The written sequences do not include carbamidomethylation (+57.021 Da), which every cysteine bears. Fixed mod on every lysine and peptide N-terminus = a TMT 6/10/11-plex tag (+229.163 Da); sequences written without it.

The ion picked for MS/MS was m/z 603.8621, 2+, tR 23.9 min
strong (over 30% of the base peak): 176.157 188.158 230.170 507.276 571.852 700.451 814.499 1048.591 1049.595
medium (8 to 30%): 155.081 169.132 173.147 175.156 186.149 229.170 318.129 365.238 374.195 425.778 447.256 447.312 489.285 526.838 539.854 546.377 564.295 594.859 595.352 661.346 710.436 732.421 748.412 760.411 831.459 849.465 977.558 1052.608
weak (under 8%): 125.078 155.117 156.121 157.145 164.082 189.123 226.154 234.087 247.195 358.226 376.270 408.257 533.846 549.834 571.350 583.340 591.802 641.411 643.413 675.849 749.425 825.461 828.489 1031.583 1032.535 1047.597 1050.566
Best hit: YNGPVAK (confidence 0.99)
Molecular formula: C50[13C]8H93N11[15N]2O14; Precursor mass error: -6.4 ppm; Share of listed intensity explained: 36%; Bonds covered: 6 of 6; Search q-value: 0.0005; Protein: TPR_REGION domain-containing protein (HaLaN_07098, A0A699YVA6); Neutral mass: 1205.710 Da
Assignments: {"230.17": "whole tag", "814.50": "y6", "700.45": "y5", "507.28": "b2", "595.35": "parent-NH3 2+", "760.41": "b5", "732.42": "a5", "447.31": "y2", "564.30": "b3", "594.86": "parent-H2O 2+", "365.24": "a1", "831.46": "b6", "546.38": "y3", "661.35": "b4", "376.27": "y1"}

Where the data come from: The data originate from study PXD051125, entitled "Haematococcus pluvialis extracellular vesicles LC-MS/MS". Conditions of this sample: organism: Haematococcus pluvialis; material: extracellular vesicles from culture medium; treatment: high light (350 µmol/m2/s) and sodium acetate (45 mM) stress; extract: exosome protein extraction kit, tryptic peptides; method: TMT labelling, HPLC fractionation, LC-MS/MS. The enzyme used for digestion was trypsin.